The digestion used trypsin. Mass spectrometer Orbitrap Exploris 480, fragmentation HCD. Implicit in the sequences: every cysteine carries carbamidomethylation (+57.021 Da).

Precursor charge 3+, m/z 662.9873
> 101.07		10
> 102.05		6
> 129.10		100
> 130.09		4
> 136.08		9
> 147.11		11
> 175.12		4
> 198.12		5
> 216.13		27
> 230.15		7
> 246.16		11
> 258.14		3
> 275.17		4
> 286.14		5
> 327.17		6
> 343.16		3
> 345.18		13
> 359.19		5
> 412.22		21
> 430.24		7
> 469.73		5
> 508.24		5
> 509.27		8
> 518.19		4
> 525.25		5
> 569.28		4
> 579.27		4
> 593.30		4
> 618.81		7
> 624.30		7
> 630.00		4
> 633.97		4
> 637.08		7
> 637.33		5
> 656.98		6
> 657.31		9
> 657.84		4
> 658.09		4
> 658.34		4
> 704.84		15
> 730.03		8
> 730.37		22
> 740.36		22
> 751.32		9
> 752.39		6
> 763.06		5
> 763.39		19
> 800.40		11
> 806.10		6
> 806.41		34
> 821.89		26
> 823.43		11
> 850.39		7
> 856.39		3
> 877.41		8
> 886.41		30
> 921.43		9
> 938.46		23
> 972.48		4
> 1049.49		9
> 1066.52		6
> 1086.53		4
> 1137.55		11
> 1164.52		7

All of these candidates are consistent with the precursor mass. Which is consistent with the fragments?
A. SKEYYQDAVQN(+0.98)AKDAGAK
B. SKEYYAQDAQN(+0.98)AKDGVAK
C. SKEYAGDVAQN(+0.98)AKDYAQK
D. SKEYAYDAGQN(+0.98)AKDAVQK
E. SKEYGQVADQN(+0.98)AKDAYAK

The peptide is SKEYAGDVAQN(+0.98)AKDYAQK (C). How many b and y ions match? 8 for A, 7 for B, 27 for C, 10 for D and 7 for E.

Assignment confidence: 0.99
Fragment assignments:
m/z 147.11: y1
m/z 275.17: y2
m/z 509.27: y4
m/z 624.30: y5
m/z 752.39: y6
m/z 823.43: y7
m/z 412.22: y7 2+
m/z 938.46: y8
m/z 469.73: y8 2+
m/z 1066.52: y9
m/z 1137.55: y10
m/z 569.28: y10 2+
m/z 618.81: y11 2+
m/z 704.84: y13 2+
m/z 740.36: y14 2+
m/z 821.89: y15 2+
m/z 886.41: y16 2+
m/z 633.97: y17 3+
m/z 216.13: b2
m/z 345.18: b3
m/z 508.24: b4
m/z 579.27: b5
m/z 751.32: b7
m/z 850.39: b8
m/z 921.43: b9
m/z 1049.49: b10
m/z 525.25: b10 2+
m/z 1164.52: b11
m/z 129.10: y1-H2O
m/z 130.09: y1-NH3
m/z 258.14: y2-NH3
m/z 806.41: y7-NH3
m/z 877.41: y16-H2O 2+
m/z 198.12: b2-H2O
m/z 327.17: b3-H2O
m/z 656.98: precursor-H2O 3+
m/z 657.31: precursor-NH3 3+
m/z 286.14: DVA internal
m/z 343.16: AGDV internal
m/z 101.07: imm Q
m/z 102.05: imm E
m/z 136.08: imm Y